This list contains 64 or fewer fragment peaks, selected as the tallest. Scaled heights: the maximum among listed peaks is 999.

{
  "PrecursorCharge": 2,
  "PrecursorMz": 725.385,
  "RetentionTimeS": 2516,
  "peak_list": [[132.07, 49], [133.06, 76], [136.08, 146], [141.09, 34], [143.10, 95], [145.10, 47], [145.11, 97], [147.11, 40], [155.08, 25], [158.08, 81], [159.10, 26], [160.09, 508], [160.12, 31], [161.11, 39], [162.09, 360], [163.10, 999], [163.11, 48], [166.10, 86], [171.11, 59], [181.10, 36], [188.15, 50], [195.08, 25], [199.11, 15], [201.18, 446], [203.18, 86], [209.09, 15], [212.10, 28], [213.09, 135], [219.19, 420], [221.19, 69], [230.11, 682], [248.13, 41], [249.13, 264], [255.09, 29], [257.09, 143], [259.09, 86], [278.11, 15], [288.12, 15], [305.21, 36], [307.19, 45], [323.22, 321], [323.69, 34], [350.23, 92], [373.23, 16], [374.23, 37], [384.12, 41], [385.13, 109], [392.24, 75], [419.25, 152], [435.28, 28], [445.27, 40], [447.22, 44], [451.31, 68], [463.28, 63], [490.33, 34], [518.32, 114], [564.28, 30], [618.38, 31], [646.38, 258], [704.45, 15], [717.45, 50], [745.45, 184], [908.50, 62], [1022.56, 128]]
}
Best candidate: [+304.2054]-NVQVYNPTPN
Est. probability: 99%
Elemental formula: C57[13C]7H100N17[15N]O20; Matched intensity: 28%; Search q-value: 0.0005; Organism: Homo sapiens; Observed mass: 1448.755 Da; Termini: one end was not made by the enzyme; Order taken from the database: P7-T8
Fragment annotation: 133.06 (y1); 136.08 (immonium Y); 212.10 (y2-H2O); 213.09 (y2-NH3); 230.11 (y2); 305.21 (whole tag); 419.25 (b1); 490.33 (a2); 518.32 (b2); 618.38 (a3); 646.38 (b3); 717.45 (a4); 745.45 (b4); 908.50 (b5); 1022.56 (b6)

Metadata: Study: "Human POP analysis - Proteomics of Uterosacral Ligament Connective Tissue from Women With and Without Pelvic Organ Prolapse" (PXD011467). Taxon: Homo sapiens. Conditions of this sample: material: uterosacral ligament connective tissue. Enzyme used for proteolysis: trypsin. Which instrument? Q Exactive.